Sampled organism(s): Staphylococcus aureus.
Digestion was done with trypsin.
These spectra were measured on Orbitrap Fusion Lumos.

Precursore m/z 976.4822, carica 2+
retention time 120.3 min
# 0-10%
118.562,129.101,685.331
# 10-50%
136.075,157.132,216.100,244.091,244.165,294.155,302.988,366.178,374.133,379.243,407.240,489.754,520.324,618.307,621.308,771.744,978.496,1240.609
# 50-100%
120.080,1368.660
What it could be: {"VGHLINTNEFDQFFAIS": "toss-up", "VGHIINTNEFDQFFAIS": "toss-up"}
The sequence fits with Ile and with Leu.
Measured neutral mass: 1950.950 Da
Identified fragments (best match):
- b12+, 1368.660
- imm(F), 120.080
- b5+, 520.324
- b9+, 978.496
- b11+, 1240.609
- b4+, 407.240
- b3+, 294.155
- b9++, 489.754
- int FFA, 366.178
- a4+, 379.243
- int NE, 244.091
- a2+, 129.101